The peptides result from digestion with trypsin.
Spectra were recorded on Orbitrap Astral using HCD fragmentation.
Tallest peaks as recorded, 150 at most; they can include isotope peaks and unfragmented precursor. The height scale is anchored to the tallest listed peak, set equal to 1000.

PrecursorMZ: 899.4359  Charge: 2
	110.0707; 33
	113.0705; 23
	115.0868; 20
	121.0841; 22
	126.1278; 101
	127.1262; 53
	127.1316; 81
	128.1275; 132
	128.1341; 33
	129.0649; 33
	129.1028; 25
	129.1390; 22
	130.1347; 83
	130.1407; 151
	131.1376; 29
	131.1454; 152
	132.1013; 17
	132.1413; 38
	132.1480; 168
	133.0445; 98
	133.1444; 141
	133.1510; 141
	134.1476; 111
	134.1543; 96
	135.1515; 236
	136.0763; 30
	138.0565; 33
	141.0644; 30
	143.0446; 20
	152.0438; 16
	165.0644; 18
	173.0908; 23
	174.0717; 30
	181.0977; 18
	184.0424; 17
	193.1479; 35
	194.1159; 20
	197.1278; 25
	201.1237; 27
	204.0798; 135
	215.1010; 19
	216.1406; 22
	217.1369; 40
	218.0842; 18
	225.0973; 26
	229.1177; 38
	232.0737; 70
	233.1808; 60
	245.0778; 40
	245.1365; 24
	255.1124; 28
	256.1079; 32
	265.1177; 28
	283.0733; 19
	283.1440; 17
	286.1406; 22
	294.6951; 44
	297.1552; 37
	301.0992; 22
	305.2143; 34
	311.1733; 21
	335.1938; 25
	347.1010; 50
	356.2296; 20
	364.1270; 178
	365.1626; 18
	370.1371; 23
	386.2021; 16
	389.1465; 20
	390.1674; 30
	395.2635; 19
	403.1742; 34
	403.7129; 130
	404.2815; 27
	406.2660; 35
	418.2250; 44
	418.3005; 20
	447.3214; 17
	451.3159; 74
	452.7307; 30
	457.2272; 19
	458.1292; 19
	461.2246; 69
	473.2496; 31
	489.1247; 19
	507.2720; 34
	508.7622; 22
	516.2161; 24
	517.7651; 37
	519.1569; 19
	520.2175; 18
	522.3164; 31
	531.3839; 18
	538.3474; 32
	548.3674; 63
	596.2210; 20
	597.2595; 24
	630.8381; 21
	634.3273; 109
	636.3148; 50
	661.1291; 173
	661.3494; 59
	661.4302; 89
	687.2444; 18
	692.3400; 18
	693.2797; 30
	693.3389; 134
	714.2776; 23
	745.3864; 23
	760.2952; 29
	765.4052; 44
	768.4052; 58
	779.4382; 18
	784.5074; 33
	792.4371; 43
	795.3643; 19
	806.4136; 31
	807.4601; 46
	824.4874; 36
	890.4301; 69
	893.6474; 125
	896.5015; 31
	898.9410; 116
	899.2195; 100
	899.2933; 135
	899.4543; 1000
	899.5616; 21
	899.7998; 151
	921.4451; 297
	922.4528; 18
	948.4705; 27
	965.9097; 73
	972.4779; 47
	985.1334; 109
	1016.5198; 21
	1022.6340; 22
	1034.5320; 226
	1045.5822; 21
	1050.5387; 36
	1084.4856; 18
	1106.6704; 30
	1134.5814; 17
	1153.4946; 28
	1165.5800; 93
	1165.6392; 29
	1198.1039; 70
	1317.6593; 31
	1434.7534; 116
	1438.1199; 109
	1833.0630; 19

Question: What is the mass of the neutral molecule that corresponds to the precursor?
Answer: 1796.857 Da, calculated as (m/z − 1.00728) × 2.

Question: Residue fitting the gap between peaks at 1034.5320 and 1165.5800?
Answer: A gap of 131.0480 fits methionine (M), residue mass 131.0405.

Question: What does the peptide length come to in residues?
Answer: Length: 14 residues.

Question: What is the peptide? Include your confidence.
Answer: (tmtpro)-DSEGIDIMLGVC(cam)AN, probability 99%

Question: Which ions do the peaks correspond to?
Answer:
364.1270 → y3
520.2175 → y5
507.2720 → b2
636.3148 → b3
693.3389 → b4
806.4136 → b5
921.4451 → b6
1034.5320 → b7
1165.5800 → b8
1434.7534 → b11
347.1010 → y3-NH3
1016.5198 → b7-H2O
1317.6593 → b10-H2O
890.4301 → precursor-H2O++
286.1406 → int GID
133.0445 → imm(C(cam))
305.2143 → cleaved tag
126.1278 → tag reporter
127.1262 → tag reporter
127.1316 → tag reporter
128.1275 → tag reporter
128.1341 → tag reporter
129.1390 → tag reporter
130.1347 → tag reporter
130.1407 → tag reporter
131.1376 → tag reporter
131.1454 → tag reporter
132.1413 → tag reporter
132.1480 → tag reporter
133.1444 → tag reporter
133.1510 → tag reporter
134.1476 → tag reporter
134.1543 → tag reporter
135.1515 → tag reporter
922.4528 → b6 iso1

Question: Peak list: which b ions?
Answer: b2, b3, b4, b5, b6, b7, b8 and b11.